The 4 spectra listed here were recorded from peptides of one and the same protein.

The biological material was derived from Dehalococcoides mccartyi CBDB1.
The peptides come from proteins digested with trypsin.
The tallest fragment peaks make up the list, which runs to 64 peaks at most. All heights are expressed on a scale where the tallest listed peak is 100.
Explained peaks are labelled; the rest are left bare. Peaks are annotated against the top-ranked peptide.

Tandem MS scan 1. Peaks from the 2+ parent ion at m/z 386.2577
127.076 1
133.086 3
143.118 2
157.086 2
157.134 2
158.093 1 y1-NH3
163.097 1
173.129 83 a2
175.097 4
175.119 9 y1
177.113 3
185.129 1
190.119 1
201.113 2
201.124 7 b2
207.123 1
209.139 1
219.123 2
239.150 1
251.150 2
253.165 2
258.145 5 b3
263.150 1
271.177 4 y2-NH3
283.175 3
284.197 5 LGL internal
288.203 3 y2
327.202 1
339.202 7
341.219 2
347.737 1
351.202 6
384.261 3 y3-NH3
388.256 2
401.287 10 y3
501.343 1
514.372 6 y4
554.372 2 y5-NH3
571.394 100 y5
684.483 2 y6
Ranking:
1) SLGLLLR | 99%

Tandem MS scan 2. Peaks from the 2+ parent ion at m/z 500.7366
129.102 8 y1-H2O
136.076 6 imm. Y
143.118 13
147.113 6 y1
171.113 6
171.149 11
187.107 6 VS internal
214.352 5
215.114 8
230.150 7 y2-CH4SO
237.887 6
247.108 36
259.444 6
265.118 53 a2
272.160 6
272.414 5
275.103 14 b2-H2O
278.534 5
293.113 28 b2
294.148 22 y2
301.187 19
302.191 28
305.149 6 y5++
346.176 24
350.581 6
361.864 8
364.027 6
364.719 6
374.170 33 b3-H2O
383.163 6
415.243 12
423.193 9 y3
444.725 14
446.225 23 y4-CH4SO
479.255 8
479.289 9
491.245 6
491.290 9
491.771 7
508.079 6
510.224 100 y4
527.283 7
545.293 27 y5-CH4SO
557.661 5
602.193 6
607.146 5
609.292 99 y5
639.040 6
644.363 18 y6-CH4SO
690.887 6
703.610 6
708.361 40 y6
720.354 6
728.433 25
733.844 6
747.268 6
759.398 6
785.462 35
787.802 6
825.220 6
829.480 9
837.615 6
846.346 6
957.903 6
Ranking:
1) EYVVSEM(+15.99)K | 99%

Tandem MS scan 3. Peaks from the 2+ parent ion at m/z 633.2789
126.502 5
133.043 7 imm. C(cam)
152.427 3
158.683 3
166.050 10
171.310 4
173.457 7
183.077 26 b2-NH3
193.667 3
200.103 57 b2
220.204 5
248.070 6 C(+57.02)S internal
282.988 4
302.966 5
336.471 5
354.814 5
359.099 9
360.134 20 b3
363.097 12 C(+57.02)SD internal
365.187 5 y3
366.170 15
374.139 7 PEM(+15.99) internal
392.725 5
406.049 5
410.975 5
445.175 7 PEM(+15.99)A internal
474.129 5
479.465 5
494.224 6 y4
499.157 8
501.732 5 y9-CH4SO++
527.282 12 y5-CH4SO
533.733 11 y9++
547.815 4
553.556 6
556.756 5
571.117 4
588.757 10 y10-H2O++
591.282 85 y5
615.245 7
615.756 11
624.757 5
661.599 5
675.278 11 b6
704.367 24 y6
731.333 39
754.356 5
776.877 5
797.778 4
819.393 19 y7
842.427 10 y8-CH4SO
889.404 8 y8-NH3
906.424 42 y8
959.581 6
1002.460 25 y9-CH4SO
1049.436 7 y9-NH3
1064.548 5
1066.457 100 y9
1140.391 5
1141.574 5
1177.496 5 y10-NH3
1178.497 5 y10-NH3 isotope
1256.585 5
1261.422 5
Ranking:
1) AQC(+57.02)SDLPEM(+15.99)AK | 99%

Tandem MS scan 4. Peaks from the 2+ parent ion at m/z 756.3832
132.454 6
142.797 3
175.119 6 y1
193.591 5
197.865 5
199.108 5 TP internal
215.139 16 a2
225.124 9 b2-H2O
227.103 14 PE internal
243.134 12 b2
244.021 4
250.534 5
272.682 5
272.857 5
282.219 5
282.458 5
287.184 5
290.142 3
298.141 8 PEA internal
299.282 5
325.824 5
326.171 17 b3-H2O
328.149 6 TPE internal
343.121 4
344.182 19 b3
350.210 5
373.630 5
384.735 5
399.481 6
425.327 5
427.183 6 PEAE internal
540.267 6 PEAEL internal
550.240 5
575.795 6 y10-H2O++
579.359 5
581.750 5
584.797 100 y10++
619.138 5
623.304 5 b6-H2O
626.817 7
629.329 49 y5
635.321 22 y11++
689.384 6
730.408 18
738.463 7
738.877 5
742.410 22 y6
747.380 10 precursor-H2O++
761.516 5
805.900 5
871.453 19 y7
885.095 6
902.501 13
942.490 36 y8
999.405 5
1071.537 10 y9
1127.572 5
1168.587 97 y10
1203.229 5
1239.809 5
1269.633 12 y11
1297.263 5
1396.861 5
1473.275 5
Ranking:
1) ELTPEAELPLEDR | 99%

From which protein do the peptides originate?
Valine--tRNA ligase (valS, Q3ZZG9).

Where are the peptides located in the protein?
AQCSDLPEMAK (2-12), EYVVSEMK (326-333), SLGLLLR (334-340), ELTPEAELPLEDR (599-611).

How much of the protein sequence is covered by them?
The peptides include 39 of the 880 residues of the protein (4%).